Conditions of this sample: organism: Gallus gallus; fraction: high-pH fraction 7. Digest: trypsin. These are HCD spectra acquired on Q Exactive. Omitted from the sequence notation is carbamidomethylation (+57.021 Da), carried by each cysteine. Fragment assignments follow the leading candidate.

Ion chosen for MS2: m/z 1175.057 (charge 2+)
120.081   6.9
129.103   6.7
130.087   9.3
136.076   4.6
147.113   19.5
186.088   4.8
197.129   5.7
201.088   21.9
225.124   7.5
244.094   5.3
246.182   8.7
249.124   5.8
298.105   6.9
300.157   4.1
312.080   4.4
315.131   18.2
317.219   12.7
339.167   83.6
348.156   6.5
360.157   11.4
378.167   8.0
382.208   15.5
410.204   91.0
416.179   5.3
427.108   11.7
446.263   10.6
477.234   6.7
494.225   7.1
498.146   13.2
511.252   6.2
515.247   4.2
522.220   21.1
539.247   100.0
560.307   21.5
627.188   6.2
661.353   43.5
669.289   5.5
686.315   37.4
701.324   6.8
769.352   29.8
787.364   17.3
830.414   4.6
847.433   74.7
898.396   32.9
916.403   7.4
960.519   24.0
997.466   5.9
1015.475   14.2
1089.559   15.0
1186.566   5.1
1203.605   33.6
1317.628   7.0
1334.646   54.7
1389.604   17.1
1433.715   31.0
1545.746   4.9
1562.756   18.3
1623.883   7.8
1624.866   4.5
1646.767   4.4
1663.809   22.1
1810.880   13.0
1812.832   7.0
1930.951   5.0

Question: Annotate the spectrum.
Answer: 120.08 [immonium F]; 129.10 [y1-H2O]; 130.09 [y1-NH3]; 147.11 [y1]; 186.09 [internal NA]; 197.13 [a2]; 201.09 [internal AE]; 225.12 [b2]; 244.09 [internal NE]; 246.18 [y2]; 249.12 [internal FT]; 300.16 [internal EAV]; 315.13 [internal NAE]; 317.22 [y3]; 339.17 [b3]; 348.16 [internal AEF]; 360.16 [internal EVM]; 378.17 [internal EFT]; 382.21 [a4]; 410.20 [b4]; 416.18 [internal TNEA]; 446.26 [y4]; 477.23 [internal FTEV]; 511.25 [a5]; 522.22 [b5-NH3]; 539.25 [b5]; 560.31 [y5]; 661.35 [y6]; 669.29 [b6-NH3]; 686.32 [b6]; 769.35 [b7-H2O]; 787.36 [b7]; 830.41 [y7-NH3]; 847.43 [y7]; 898.40 [b8-H2O]; 916.40 [b8]; 960.52 [y8]; 997.47 [b9-H2O]; 1015.48 [b9]; 1089.56 [y9]; 1186.57 [y10-NH3]; 1203.61 [y10]; 1317.63 [y11-NH3]; 1334.65 [y11]; 1389.60 [b12]; 1433.72 [y12]; 1562.76 [y13]; 1646.77 [y14-NH3]; 1663.81 [y14]; 1810.88 [y15]

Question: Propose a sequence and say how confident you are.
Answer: [-17.0265]-QLNAEFTEVMNEIWTNEAVK
How sure: 99%
Could also be: none

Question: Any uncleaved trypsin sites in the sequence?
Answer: No missed sites.

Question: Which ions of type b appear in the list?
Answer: b2, b3, b4, b5, b6, b7, b8, b9 and b12.